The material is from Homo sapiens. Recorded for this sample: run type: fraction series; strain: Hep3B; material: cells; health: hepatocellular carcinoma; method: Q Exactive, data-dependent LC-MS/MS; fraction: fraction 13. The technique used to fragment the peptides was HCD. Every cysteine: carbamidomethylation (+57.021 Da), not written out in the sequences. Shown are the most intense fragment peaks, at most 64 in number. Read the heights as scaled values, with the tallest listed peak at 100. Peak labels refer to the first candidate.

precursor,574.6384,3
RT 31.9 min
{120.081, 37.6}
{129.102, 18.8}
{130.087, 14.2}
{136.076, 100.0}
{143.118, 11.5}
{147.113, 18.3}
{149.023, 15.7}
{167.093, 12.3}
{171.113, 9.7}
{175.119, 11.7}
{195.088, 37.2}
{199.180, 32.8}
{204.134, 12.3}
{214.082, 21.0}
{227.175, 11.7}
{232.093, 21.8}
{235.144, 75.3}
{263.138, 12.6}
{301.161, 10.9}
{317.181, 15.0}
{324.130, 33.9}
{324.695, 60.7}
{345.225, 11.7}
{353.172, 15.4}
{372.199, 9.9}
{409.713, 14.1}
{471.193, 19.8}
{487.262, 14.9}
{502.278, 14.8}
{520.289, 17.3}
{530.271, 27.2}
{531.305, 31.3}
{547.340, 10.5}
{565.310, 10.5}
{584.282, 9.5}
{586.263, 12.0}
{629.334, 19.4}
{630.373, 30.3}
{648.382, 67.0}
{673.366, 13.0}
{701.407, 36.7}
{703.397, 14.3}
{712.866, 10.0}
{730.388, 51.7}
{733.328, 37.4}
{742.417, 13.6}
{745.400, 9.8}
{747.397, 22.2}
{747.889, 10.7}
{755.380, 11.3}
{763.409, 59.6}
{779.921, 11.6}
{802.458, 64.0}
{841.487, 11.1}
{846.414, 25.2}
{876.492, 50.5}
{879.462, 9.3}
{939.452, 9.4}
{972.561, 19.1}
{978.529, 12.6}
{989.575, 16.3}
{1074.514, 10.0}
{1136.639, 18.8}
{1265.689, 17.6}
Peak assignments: y1 147.113, y4 547.340, y5 648.382, y5(2+) 324.695, y6 763.409, y7 876.492, y8 989.575, y9 1136.639, y10 1265.689, y12(2+) 730.388, y12(3+) 487.262, y13(2+) 779.921, b2 263.138, b5 586.263, b6 733.328, b7 846.414, b9 1074.514, y1-18 129.102, y1-17 130.087, y5-18 630.373, y6-18 745.400, a2 235.144, int(GH-28) 167.093, int(GH) 195.088, int(IL-28) 199.180, int(IL) 227.175, int(GHE) 324.130, int(TRPF) 502.278, imm F 120.081, imm Y 136.076
Match: YVGHEFILDTRPFK
Probability: 99%
Calculated mass: 1720.8937 Da
Intensity explained: 62%
Bonds covered: 10 of 13
Source protein: Glycine dehydrogenase (decarboxylating), mitochondrial (GLDC, P23378)
Residues: 858-871
Organism: Homo sapiens